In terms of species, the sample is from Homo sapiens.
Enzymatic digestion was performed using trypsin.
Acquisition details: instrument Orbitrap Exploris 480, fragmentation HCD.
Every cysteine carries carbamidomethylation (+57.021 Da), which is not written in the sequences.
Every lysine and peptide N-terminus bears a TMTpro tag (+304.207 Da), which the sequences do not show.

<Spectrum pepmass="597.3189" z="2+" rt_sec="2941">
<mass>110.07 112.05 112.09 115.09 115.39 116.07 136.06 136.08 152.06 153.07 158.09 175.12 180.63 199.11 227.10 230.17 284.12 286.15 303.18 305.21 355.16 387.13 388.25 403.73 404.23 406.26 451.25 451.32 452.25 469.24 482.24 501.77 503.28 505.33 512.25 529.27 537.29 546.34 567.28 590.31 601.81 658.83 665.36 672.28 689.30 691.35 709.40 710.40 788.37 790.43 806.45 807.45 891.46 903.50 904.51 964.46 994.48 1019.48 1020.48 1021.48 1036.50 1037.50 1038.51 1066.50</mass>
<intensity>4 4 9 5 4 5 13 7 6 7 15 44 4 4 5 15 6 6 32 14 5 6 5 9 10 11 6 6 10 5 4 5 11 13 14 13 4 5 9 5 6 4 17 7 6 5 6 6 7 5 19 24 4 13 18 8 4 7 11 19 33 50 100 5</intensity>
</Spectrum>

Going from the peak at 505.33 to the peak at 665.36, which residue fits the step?
The peaks are 160.03 apart, matching cysteine (C) with carbamidomethylation with residue mass 160.03.

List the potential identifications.
TVCPEGAR - 0.98

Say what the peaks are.
112.09 (imm R-NH3) | 158.09 (y1-NH3) | 175.12 (y1) | 284.12 (int PEG) | 286.15 (y3-NH3) | 303.18 (y3) | 305.21 (whole tag) | 355.16 (int PEGA) | 387.13 (int CPE) | 406.26 (b1) | 505.33 (b2) | 512.25 (y5-NH3) | 529.27 (y5) | 665.36 (b3) | 672.28 (y6-NH3) | 689.30 (y6) | 788.37 (y7) | 891.46 (b5)

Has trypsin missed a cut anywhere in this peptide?
No site was missed.

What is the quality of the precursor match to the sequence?
Taking 597.3170 as the calculated m/z, the error equals +3.1 ppm.

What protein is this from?
Epidermal growth factor receptor kinase substrate 8 (EPS8, Q12929), residues 765 to 772.

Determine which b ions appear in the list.
b1, b2, b3 and b5.